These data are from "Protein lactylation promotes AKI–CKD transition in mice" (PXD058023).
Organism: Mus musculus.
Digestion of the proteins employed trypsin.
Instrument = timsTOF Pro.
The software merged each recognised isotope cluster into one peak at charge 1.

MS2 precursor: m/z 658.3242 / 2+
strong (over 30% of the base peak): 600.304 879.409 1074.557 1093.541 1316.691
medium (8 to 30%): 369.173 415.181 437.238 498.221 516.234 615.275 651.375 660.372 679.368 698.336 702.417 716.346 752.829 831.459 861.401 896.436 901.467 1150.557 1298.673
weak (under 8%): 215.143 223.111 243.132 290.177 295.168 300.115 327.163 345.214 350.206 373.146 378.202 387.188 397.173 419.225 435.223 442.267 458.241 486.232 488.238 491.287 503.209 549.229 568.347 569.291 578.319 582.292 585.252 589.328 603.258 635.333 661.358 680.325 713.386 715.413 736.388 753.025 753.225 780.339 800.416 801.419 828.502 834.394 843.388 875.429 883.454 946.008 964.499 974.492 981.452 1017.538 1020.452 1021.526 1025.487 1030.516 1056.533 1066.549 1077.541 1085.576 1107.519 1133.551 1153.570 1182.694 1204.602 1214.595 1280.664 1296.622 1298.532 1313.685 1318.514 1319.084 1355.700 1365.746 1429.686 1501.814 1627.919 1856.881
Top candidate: EEGVTSLYK[+86.0368]GF [strong, 90%]
Mods: hydroxyisobutyrylation on K9
Molecular formula: C60H90N12O21
Bonds covered: 7 of 10
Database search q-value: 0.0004
Protein: Mitochondrial carnitine/acylcarnitine carrier protein (Slc25a20, Q9Z2Z6)
Protein's organism: Mus musculus
Neutral mass: 1314.634 Da
Termini: one end was not made by the enzyme
Ions assigned: y_2 (223.111), a_4 (387.188), b_4-H2O (397.173), b_4 (415.181), y_3-H2O (419.225), YK[+86.0368]G internal (435.223), y_3 (437.238), a_5 (488.238), LYK[+86.0368] internal (491.287), b_5-H2O (498.221), b_5 (516.234), SLYK[+86.0368] internal (578.319), y_4-H2O (582.292), b_6-H2O (585.252), y_4 (600.304), b_6 (603.258), b_7-H2O (698.336), y_5 (713.386), b_7 (716.346), y_6 (800.416), b_8-H2O (861.401), b_8 (879.409), y_7-H2O (883.454), y_7 (901.467), b_9 (1093.541), b_10-NH3 (1133.551), b_10 (1150.557)